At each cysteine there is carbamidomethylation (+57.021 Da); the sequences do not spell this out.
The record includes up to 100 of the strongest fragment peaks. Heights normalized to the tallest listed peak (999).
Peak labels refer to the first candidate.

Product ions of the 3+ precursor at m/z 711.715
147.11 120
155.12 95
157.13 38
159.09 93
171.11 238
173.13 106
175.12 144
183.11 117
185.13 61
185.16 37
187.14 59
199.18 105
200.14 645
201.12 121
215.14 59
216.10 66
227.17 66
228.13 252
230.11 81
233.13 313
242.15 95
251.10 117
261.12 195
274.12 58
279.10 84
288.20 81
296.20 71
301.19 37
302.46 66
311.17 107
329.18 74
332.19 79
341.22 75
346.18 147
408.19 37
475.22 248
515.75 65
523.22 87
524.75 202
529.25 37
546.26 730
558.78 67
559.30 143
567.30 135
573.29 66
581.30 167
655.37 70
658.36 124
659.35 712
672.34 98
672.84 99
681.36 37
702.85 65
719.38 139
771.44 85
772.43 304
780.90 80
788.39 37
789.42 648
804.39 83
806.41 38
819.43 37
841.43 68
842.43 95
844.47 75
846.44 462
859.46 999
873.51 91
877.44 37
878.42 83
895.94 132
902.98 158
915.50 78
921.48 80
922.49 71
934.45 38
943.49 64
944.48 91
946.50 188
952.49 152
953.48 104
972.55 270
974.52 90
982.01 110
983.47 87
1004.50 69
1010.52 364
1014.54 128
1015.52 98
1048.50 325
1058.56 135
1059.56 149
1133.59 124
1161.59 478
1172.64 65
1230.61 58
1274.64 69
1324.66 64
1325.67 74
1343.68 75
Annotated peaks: -
Best candidate: unidentified

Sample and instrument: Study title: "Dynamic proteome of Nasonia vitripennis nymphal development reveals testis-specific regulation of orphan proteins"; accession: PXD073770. Sample: Nasonia vitripennis. Protease for the digest: trypsin. Which instrument? Q Exactive HF.